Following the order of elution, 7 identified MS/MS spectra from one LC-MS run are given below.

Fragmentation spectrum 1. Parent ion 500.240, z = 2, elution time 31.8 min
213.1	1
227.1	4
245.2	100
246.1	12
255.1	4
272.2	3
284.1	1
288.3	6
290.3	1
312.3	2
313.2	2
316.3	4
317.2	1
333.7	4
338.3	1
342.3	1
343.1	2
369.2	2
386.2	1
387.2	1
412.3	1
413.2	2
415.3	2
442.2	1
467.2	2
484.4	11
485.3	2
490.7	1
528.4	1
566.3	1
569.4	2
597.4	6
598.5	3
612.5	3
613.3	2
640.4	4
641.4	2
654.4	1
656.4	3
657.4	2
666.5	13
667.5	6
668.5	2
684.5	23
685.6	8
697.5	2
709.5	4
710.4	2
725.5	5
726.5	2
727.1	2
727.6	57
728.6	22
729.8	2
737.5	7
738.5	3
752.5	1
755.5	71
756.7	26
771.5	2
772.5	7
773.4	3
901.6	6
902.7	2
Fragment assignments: 245.2 y2+, 255.1 b2-NH3+, 272.2 b2+, 316.3 y3+, 484.4 b4+, 485.3 b4+ 13C, 569.4 a5+, 597.4 b5+, 598.5 b5+ 13C, 666.5 b6-H2O+, 684.5 b6+, 685.6 b6+ 13C, 737.5 b7-H2O+, 755.5 b7+, 756.7 b7+ 13C
Candidate sequences:
1. DRPDLSAPE [0.99]
Theoretical neutral mass: 998.4669 Da
Explained intensity: 59%
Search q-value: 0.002
Termini: one end was not made by the enzyme

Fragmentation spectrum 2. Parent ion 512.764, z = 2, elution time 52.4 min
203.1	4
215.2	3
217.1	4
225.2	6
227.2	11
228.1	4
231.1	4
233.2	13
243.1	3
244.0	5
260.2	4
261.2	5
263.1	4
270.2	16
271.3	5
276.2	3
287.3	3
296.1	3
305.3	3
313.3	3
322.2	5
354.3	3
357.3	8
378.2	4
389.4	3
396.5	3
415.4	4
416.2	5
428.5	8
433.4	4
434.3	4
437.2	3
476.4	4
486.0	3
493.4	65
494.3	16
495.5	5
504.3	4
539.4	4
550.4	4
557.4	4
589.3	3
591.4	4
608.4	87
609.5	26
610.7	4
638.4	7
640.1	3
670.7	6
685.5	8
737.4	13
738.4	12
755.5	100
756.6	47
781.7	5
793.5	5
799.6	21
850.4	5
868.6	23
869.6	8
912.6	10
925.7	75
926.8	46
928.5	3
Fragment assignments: 270.2 b3+, 322.2 y2+, 476.4 y4-NH3+, 493.4 y4+, 494.3 y4+ 13C, 589.3 b6+, 591.4 y5-NH3+, 608.4 y5+, 609.5 y5+ 13C, 685.5 b7-H2O+, 737.4 y6-H2O+, 755.5 y6+, 756.6 y6+ 13C, 868.6 y7+, 869.6 y7+ 13C, 925.7 y8+, 926.8 y8+ 13C
Candidate sequences:
1. VGLFDGNFR [0.99]
Theoretical neutral mass: 1023.5138 Da
Explained intensity: 69%
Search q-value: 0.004
Termini: one end was not made by the enzyme

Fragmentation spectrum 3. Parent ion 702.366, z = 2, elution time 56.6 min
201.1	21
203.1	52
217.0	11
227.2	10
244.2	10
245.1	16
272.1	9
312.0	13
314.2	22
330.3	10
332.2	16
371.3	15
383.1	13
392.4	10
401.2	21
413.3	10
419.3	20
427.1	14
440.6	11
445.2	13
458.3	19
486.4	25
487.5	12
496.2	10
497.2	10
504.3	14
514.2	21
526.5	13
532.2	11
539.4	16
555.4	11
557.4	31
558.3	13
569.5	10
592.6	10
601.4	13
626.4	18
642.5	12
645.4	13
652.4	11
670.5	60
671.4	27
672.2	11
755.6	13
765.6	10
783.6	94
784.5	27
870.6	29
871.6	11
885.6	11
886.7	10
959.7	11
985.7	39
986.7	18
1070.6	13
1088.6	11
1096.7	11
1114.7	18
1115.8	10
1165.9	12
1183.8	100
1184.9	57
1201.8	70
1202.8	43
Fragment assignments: 203.1 y2+, 371.3 b3+, 419.3 y4+, 458.3 a4+, 486.4 b4+, 539.4 b5-H2O+, 557.4 b5+, 558.3 b5+ 13C, 642.5 a6+, 652.4 b6-H2O+, 670.5 b6+, 671.4 b6+ 13C, 755.6 a7+, 765.6 b7-H2O+, 783.6 b7+, 784.5 b7+ 13C, 870.6 b8+, 871.6 b8+ 13C, 985.7 b9+, 986.7 b9+ 13C, 1096.7 b10-H2O+, 1114.7 b10+, 1115.8 b10+ 13C, 1201.8 b11+, 1202.8 b11+ 13C
Candidate sequences:
1. KELDALLSDESLA [0.99]
Theoretical neutral mass: 1402.7191 Da
Explained intensity: 52%
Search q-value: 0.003
Termini: one end was not made by the enzyme

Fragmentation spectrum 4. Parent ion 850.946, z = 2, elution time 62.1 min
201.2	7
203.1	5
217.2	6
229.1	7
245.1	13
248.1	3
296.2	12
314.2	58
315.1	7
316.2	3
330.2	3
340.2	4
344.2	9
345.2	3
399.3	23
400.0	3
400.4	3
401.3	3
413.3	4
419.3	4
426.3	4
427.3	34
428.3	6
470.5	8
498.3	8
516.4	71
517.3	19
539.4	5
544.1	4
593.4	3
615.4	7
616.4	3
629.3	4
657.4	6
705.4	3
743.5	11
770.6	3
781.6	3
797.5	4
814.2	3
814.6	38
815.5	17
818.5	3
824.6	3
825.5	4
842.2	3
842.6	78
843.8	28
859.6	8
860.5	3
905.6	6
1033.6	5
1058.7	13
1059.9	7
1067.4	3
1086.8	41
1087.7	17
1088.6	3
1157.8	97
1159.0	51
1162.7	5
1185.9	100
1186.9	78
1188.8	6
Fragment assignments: 399.3 b3+, 419.3 y4+, 470.5 b9++, 498.3 y5-H2O+, 516.4 y5+, 517.3 y5+ 13C, 615.4 y6+, 616.4 y6+ 13C, 629.3 b5+, 743.5 b7+, 824.6 b8-H2O+, 825.5 b8-NH3+, 842.2 precursor-H2O++, 859.6 y8+, 860.5 y8+ 13C, 1058.7 a10+, 1086.8 b10+, 1087.7 b10+ 13C, 1185.9 b11+, 1186.9 b11+ 13C
Candidate sequences:
1. RLETEGGVPFVPTDLA [0.99]
Theoretical neutral mass: 1699.8781 Da
Explained intensity: 43%
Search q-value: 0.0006
Termini: one end was not made by the enzyme

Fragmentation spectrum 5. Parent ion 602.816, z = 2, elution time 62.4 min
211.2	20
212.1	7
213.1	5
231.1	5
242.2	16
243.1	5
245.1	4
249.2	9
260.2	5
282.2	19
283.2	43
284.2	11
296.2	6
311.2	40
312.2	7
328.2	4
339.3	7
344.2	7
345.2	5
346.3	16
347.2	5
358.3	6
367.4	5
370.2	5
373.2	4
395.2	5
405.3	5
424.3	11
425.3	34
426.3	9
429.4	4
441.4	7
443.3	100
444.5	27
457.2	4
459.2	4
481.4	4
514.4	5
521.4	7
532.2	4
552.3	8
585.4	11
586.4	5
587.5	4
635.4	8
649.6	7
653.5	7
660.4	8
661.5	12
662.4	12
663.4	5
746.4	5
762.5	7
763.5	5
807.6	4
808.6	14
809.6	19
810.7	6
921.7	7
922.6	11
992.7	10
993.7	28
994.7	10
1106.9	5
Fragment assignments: 231.1 y2-H2O+, 249.2 y2+, 283.2 a2+, 311.2 b2+, 328.2 y3-H2O+, 346.3 y3+, 424.3 b3+, 425.3 y4-H2O+, 426.3 y4-H2O+ 13C, 443.3 y4+, 444.5 y4+ 13C, 552.3 b4+, 635.4 y6-H2O+, 649.6 b5+, 653.5 y6+, 762.5 b6+
Candidate sequences:
1. FYLQPLPPTE [0.99]
Theoretical neutral mass: 1203.6176 Da
Explained intensity: 47%
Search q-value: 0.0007
Termini: one end was not made by the enzyme

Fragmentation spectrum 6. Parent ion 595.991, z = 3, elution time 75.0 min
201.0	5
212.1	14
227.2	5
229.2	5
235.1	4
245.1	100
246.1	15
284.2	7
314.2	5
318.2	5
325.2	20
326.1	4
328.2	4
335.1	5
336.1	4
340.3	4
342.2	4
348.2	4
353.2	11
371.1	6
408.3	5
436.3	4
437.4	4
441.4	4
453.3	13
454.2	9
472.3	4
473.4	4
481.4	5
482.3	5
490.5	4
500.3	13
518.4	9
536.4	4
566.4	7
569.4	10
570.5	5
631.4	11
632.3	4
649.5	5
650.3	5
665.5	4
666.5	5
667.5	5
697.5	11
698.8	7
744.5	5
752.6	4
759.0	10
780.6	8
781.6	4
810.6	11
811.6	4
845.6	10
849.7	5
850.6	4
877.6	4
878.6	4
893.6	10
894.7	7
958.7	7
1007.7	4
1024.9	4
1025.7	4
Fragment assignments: 227.2 y2-H2O+, 245.1 y2+, 284.2 b3-H2O+, 325.2 b6++, 472.3 y4+, 518.4 b5-H2O+, 569.4 y5+, 631.4 b6-H2O+, 632.3 b6-H2O+ 13C, 649.5 b6+, 697.5 y6+, 744.5 b7-H2O+, 810.6 y7+, 811.6 y7+ 13C, 877.6 b8+
Candidate sequences:
1. EATSFLLDVLKPNLPE [0.99]
Theoretical neutral mass: 1784.9560 Da
Explained intensity: 42%
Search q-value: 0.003
Termini: one end was not made by the enzyme

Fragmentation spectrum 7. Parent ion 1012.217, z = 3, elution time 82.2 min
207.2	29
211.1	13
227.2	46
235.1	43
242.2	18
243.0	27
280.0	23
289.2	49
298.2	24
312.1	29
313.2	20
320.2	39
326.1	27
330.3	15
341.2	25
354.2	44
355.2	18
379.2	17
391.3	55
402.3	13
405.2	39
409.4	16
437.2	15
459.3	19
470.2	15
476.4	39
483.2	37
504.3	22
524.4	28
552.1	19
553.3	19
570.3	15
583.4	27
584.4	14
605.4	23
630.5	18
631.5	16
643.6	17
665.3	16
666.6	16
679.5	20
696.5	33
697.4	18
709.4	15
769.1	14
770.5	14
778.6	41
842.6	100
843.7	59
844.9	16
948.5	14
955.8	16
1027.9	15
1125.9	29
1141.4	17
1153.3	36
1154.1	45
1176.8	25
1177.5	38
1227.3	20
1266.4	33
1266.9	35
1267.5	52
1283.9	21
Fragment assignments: 207.2 a2+, 235.1 b2+, 242.2 y2-H2O+, 320.2 a3+, 405.2 b4+, 504.3 b5+, 583.4 b6-H2O+, 584.4 b6-H2O+ 13C, 630.5 y5+, 842.6 y7+, 843.7 y7+ 13C, 955.8 b18++ or y8+, 1125.9 y10+, 1153.3 y21++, 1266.4 y23++, 1267.5 b24++, 1283.9 y12+
Candidate sequences:
1. YAIGVPEPLSVFVDTYGTGLIPDKEILK [0.90]
Theoretical neutral mass: 3033.6314 Da
Explained intensity: 34%
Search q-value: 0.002
Termini: one end was not made by the enzyme

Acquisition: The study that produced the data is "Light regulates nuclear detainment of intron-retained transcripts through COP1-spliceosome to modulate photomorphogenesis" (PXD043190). Biological source: Arabidopsis thaliana. Conditions of this sample: genotype: DCS4 overexpression (Flag tag); treatment: immunoprecipitation bait DCS4 (Flag tag). Protein digestion was performed with trypsin. Acquisition details: instrument Orbitrap Fusion, fragmentation HCD. Fragment masses are of low resolution, good to about 0.5 m/z.